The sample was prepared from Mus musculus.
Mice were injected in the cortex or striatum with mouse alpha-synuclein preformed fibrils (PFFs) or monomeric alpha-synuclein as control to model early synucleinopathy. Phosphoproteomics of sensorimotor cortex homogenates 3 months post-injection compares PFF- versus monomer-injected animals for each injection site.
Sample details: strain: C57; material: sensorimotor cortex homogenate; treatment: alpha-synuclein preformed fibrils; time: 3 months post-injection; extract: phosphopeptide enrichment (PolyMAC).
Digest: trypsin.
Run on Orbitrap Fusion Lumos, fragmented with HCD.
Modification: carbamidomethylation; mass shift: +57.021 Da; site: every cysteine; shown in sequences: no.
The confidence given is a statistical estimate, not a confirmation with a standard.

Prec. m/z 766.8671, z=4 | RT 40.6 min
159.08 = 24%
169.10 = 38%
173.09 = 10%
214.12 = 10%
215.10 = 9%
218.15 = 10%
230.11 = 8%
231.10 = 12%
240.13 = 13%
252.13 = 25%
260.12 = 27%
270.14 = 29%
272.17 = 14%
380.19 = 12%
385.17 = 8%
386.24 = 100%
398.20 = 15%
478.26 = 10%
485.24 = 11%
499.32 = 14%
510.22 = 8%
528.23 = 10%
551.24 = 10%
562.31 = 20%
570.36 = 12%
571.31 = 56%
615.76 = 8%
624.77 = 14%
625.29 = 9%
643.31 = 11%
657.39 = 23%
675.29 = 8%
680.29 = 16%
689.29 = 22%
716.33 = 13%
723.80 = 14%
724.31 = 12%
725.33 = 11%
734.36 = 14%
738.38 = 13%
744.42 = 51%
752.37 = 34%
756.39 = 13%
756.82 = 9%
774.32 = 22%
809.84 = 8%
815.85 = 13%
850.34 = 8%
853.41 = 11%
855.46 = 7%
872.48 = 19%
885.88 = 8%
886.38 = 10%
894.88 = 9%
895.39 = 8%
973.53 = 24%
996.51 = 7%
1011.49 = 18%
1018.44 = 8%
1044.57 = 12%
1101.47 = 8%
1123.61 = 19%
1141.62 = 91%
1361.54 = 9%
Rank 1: SATPATDGRAT(+79.97)PATEESTVPATQSSALPAAK
Estimated confidence: low
Other candidates: SATPAT(+79.97)DGRATPATEESTVPATQSSALPAAK [very low]
The doubt is over which residue is modified.
Precursor neutral mass: 3063.439 Da
Identified fragments (top candidate): 159.08 -> b2 | 169.10 -> int(PA) | 173.09 -> int(AT) | 218.15 -> y2 | 230.11 -> int(TQ) | 231.10 -> int(TE) | 240.13 -> int(PAA) | 252.13 -> int(ATP-H2O) | 260.12 -> b3 | 270.14 -> int(ATP) | 385.17 -> int(PATD) | 386.24 -> y4 | 398.20 -> int(PATQ) | 478.26 -> y10-H2O^2+ | 485.24 -> int(PATQS) | 499.32 -> y5 | 562.31 -> y12-H2O^2+ | 570.36 -> y6 | 571.31 -> y12^2+ | 657.39 -> y7 | 744.42 -> y8 | 809.84 -> b16-H2O^2+ | 855.46 -> y9-NH3 | 872.48 -> y9 | 973.53 -> y10 | 1011.49 -> b11-H3PO4 | 1044.57 -> y11 | 1123.61 -> y12-H2O | 1141.62 -> y12